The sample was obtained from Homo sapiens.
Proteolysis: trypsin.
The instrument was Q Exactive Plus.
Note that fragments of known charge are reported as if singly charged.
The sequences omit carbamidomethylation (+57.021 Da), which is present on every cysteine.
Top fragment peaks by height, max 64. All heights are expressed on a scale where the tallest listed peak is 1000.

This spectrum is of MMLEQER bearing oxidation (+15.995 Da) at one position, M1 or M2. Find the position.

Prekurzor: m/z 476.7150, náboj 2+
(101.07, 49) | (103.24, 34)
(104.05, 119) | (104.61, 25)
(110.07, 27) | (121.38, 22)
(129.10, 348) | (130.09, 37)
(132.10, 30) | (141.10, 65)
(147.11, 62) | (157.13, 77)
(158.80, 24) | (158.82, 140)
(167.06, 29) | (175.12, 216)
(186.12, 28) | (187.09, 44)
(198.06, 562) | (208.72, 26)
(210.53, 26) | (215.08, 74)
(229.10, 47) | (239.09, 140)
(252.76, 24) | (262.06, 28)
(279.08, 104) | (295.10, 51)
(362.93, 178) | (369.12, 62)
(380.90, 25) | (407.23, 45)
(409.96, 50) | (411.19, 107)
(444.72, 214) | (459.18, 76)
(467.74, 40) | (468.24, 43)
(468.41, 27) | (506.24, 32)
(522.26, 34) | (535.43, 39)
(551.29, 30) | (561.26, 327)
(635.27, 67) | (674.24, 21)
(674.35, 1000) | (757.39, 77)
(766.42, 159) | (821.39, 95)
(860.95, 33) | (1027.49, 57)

The position is M2, as in MM(+15.99)LEQER. Localization to M2 is in line with y6(2+) at 411.19 and y6 at 821.39; localization to M1 is not.

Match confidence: 0.95
Fragment matches:
mz,ion
674.35,y5
561.26,y4
175.12,y1
444.72,precursor-CH4SO(2+)
104.05,imm. M
411.19,y6(2+)
279.08,b2
821.39,y6
757.39,y6-CH4SO
215.08,b2-CH4SO
101.07,imm. Q